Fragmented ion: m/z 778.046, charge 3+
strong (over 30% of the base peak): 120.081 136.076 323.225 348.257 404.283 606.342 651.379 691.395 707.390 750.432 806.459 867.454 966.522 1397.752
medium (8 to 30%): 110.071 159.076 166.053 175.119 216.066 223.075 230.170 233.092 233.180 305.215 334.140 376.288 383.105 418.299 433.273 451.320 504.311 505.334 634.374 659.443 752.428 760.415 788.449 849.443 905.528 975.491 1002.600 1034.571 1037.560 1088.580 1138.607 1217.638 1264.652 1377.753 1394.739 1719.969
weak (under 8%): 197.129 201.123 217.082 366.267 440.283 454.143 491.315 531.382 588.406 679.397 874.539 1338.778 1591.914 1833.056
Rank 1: [+304.2071]-QAFTDVATGSLGQGLGAAC[+57.0215]GM[+15.9949] - 99%
Mods: a TMTpro tag on the N-terminus, carbamidomethylation on C19 and oxidation on M21 | Chemical formula: C91[13C]7H159N25[15N]2O34S2 | Matched intensity: 31% | Backbone bonds with an ion: 12 of 20 | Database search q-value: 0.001 | Protein's organism: Rattus norvegicus | Observed mass: 2331.116 Da | Stretches of unproven order: G9-A17
Peak annotations: 166.053 is y1; 223.075 is y2; 383.105 is y3; 454.143 is y4; 433.273 is b1; 504.311 is b2; 651.379 is b3; 752.428 is b4; 867.454 is b5; 966.522 is b6; 1037.560 is b7; 1138.607 is b8; 159.076 is y2-CH4SO; 849.443 is b5-H2O; 1264.652 is b10-H2O; 120.081 is immonium F; 305.215 is tag ion

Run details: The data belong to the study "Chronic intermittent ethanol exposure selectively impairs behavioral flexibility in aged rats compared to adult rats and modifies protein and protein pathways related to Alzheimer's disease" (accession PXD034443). Sample origin: Rattus norvegicus. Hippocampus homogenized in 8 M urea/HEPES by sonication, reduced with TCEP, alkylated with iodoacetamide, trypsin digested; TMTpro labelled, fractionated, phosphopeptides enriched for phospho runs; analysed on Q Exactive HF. Sample conditions: material: hippocampus; time: aged (70 weeks old at start); tmt mix: ethanol gavage and water gavage rats; fraction: 4. Protease for the digest: trypsin. Measured on Q Exactive HF.